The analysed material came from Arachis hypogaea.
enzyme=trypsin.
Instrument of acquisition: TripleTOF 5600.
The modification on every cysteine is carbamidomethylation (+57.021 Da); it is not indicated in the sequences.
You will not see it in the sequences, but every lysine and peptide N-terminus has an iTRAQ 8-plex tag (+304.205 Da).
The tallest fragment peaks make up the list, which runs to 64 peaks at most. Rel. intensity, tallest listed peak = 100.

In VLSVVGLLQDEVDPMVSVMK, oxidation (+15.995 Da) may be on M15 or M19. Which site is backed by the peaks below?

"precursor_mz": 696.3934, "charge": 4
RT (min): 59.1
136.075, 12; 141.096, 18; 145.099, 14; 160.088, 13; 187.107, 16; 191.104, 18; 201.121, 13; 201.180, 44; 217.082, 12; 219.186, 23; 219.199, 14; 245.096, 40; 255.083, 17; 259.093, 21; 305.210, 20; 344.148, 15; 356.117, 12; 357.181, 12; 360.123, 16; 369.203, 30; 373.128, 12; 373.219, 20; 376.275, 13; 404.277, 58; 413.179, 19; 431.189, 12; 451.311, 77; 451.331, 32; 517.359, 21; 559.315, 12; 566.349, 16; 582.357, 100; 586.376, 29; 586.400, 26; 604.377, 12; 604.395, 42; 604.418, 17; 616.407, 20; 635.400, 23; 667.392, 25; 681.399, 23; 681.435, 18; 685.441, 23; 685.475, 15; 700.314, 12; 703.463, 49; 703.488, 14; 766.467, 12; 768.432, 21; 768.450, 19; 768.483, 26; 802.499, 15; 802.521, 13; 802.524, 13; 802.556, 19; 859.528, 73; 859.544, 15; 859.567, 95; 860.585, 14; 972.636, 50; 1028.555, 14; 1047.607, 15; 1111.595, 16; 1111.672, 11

The fragment evidence, y2 at 582.357, y3 at 681.435 and y4 at 768.450, agrees with M15 but not with M19. Answer: M15 (VLSVVGLLQDEVDPM(ox)VSVMK).

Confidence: very strong, 99%
What each peak is: intact tag = 305.210; internal-DPM(ox) = 360.123; b1 = 404.277; y1 = 451.311; b2 = 517.359; y2 = 582.357; b3-H2O = 586.376; b3 = 604.395; y3 = 681.435; b4-H2O = 685.441; b4 = 703.463; y4 = 768.450; b5 = 802.524; b6 = 859.567; b7 = 972.636; y7-CH4SO = 1047.607; y7 = 1111.595